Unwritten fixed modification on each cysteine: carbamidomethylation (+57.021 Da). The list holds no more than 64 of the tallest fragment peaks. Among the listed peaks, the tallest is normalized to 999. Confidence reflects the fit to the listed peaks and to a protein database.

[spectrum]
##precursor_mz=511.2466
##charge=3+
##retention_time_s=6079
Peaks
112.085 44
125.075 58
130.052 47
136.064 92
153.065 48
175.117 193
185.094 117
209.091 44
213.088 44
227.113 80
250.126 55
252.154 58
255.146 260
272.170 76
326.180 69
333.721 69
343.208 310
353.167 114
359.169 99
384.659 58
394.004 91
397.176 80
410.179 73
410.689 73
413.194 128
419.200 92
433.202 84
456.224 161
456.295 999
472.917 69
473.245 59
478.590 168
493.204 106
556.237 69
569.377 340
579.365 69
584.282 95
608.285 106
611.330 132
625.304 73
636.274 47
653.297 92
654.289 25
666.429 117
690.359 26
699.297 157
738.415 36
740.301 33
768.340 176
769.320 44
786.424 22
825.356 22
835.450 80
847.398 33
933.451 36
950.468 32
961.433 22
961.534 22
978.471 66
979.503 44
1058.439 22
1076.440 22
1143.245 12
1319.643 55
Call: DPSRDQS[Phospho]PLLAPR (confident, 98%)
PTMs: phosphorylation on S7 | Formula: C61H103N20O24P | Calculated mass: 1530.7192 Da | Precursor mass error: -0.8 ppm | Backbone bonds with an ion: 9 of 12 | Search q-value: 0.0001
Assignments: 175.117 is y1 | 185.094 is a2 | 213.088 is b2 | 255.146 is y2-NH3 | 272.170 is y2 | 326.180 is y3-NH3 | 333.721 is y6 2+ | 343.208 is y3 | 359.169 is internal SRD | 433.202 is b8-H3PO4 2+ | 456.224 is b4 | 456.295 is y4 | 478.590 is prec-H3PO4 3+ | 569.377 is y5 | 584.282 is internal PSRDQ | 611.330 is y11-H3PO4 2+ | 666.429 is y6 | 699.297 is b6 | 768.340 is b7-H3PO4 | 978.471 is b9-H3PO4 | 1058.439 is b9-H2O | 1076.440 is b9 | 1319.643 is y11

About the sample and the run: Proteins were subjected to digestion with trypsin. Instrument for these spectra: TripleTOF 5600.